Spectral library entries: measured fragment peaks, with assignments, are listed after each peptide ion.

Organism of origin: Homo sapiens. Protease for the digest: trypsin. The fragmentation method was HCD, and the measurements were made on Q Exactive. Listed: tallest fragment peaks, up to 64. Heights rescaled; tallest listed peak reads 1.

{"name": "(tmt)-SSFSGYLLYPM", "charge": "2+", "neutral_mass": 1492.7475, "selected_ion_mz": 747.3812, "data": [[109.065,0.03],[120.081,0.03,"immonium F"],[121.065,0.02],[135.081,0.03],[136.076,0.55,"immonium Y"],[147.081,0.02],[149.096,0.03],[163.112,0.02],[165.091,0.03],[167.107,0.02],[173.097,0.02],[174.134,0.04],[177.091,0.03],[178.188,0.66],[203.118,0.04],[230.171,0.20,"tag ion"],[230.178,0.04],[233.129,0.06,"internal YP-CO"],[245.181,0.03],[247.112,0.89,"y2"],[247.121,0.03],[248.181,0.05],[261.124,0.02,"internal YP"],[263.191,0.02],[289.208,0.02,"a1"],[299.664,0.02],[310.666,0.03],[317.203,0.02,"b1"],[337.180,0.02],[337.923,0.02],[343.255,0.02],[350.248,0.02],[371.048,0.06],[376.276,0.05],[377.240,0.07],[404.235,0.07,"b2"],[410.176,0.03,"y3"],[492.324,0.03],[502.922,0.02],[512.279,0.02],[523.309,0.06,"a3"],[535.307,0.03],[551.304,0.10,"b3"],[574.233,0.05],[610.342,0.04,"a4"],[626.328,0.06],[634.377,0.03],[638.336,0.10,"b4"],[646.397,0.07],[667.365,0.02,"a5"],[677.347,0.03,"b5-H2O"],[695.358,0.60,"b5"],[812.411,0.02],[830.427,0.39,"a6"],[845.679,0.02],[858.421,1.00,"b6"],[943.510,0.15,"a7"],[945.013,0.02],[953.502,0.03,"b7-H2O"],[971.506,0.63,"b7"],[1056.595,0.04,"a8"],[1078.847,0.02],[1084.590,0.16,"b8"],[1489.701,0.02]]}
How sure: near certain, 99%

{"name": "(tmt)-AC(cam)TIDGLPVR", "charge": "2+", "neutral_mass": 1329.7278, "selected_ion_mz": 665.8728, "data": [[110.071,0.08],[113.107,0.14],[120.081,0.13],[132.081,0.08],[133.043,0.08,"immonium C(cam)"],[136.076,0.09],[141.102,0.16],[158.092,0.14,"y1-NH3"],[159.100,0.07],[169.134,0.16],[171.077,0.07],[175.119,0.88,"y1"],[178.184,0.16],[178.191,0.38],[187.144,0.08],[197.129,0.12],[203.118,0.20],[230.170,0.77,"tag ion"],[231.113,0.09],[248.181,0.09],[257.161,0.08,"y2-NH3"],[273.213,0.09,"a1"],[288.171,0.10],[301.208,0.16,"b1"],[349.245,0.08],[354.214,0.34,"y3-NH3"],[359.208,0.07],[371.240,0.13,"y3"],[376.276,0.11],[377.239,0.10],[394.700,0.07],[430.245,0.14],[431.193,0.10],[436.219,0.07],[448.276,0.08],[461.239,0.08,"b2"],[520.252,0.09],[541.346,0.77,"y5"],[562.287,0.13,"b3"],[612.833,1.00],[625.823,0.53],[634.336,0.21],[644.832,0.09],[651.334,0.15],[657.372,0.07],[731.393,0.11],[790.398,0.30,"b5"],[791.401,0.37],[824.489,0.08],[847.419,0.25,"b6"],[848.423,0.39],[850.466,0.08],[867.494,0.08],[933.510,0.14],[960.503,0.10,"b7"],[961.505,0.23],[1031.536,0.11],[1066.530,0.16],[1069.541,0.08],[1070.536,0.10],[1092.510,0.10],[1102.574,0.10],[1173.610,0.31],[1176.620,0.19]]}
How sure: near certain, 99%

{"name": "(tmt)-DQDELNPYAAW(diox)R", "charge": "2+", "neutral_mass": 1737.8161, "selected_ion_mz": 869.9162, "data": [[112.087,0.06,"immonium R-NH3"],[158.092,0.04,"y1-NH3"],[173.150,0.04],[174.055,0.07],[175.119,0.28,"y1"],[176.160,0.05],[178.185,0.17],[178.191,0.32],[188.160,0.06],[202.050,0.05],[212.103,0.05,"internal NP"],[230.170,0.47,"tag ion"],[230.176,0.04],[233.129,0.06,"internal PY-CO"],[248.181,0.05],[261.124,0.06,"internal PY"],[272.135,0.04],[273.213,0.10],[301.244,0.08],[329.239,0.11],[332.160,0.09,"internal PYA"],[345.197,0.22,"b1"],[376.162,0.33,"y2-NH3"],[376.277,0.08],[393.189,0.05,"y2"],[430.286,0.05],[445.261,0.05,"a2"],[464.225,0.04,"y3"],[473.256,0.07,"b2"],[521.084,1.00],[523.082,0.05],[535.263,0.09,"y4"],[543.066,0.05],[575.004,0.12],[588.284,0.37,"b3"],[588.347,0.11],[592.351,0.04],[624.994,0.04],[689.331,0.10,"a4"],[691.436,0.05],[717.326,0.39,"b4"],[744.395,0.04],[778.353,0.07,"y6-NH3"],[795.380,0.23,"y6"],[802.414,0.08,"a5"],[826.434,0.04],[830.411,0.21,"b5"],[848.442,0.18],[848.492,0.04],[861.432,0.14],[892.396,0.06,"y7-NH3"],[909.423,0.10,"y7"],[916.458,0.07,"a6"],[927.428,0.05,"b6-NH3"],[944.454,0.39,"b6"],[1022.508,0.10,"y8"],[1151.548,0.24,"y9"],[1266.584,0.07,"y10"],[1367.642,0.08],[1394.635,0.14,"y11"],[1509.667,0.05],[1537.744,0.08],[1580.700,0.16],[1583.708,0.09]]}
How sure: very likely, 90%